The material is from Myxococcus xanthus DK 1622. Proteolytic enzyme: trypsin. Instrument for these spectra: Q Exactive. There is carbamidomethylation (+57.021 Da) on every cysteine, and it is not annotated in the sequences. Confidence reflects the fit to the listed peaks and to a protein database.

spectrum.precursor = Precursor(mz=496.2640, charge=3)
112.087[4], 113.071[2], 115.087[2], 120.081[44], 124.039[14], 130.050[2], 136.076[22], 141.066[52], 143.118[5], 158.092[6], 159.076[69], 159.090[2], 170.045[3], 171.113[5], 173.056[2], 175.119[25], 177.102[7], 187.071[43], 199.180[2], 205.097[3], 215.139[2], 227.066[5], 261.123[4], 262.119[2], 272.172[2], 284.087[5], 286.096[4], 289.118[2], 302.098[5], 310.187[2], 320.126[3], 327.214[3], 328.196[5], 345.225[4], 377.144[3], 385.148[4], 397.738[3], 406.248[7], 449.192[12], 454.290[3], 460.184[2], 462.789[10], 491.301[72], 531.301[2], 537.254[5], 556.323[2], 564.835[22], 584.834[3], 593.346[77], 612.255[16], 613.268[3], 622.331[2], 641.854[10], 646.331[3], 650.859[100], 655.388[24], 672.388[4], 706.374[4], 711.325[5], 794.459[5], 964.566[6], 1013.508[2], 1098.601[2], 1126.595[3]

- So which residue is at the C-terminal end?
  R = arginine.

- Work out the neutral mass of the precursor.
  Take the m/z, subtract 1.00728, multiply what remains by 3, and you get 1485.770 Da.

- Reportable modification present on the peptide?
  Negative.

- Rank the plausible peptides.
  1. GEDGFGLRPNVGLR (confidence 99%)

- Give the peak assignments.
  imm R-NH3: 112.087
imm F: 120.081
internal GL-CO: 143.118
y1-NH3+: 158.092
a2+: 159.076
internal GL: 171.113
internal DG: 173.056
y1+: 175.119
internal GF-CO: 177.102
b2+: 187.071
internal GF: 205.097
internal GFG: 262.119
b3-H2O+: 284.087
b3+: 302.098
internal DGF: 320.126
y3-H2O+: 327.214
y6++: 328.196
y3+: 345.225
internal DGFG: 377.144
y7-NH3++: 397.738
y7++: 406.248
y8++: 462.789
y9++: 491.301
y10-NH3++: 556.323
y10++: 564.835
y11-NH3++: 584.834
y11++: 593.346
y12-H2O++: 641.854
y12++: 650.859
y6+: 655.388
y13-H2O++: 706.374
y7-NH3+: 794.459
y9-NH3+: 964.566

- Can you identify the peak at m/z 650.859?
  Assignment for m/z 650.859: y12++, i.e. the last 12 residues (DGFGLRPNVGLR), charge 2+.

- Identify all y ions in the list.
  y1, y3, y6, y7, y8, y9, y10, y11 and y12.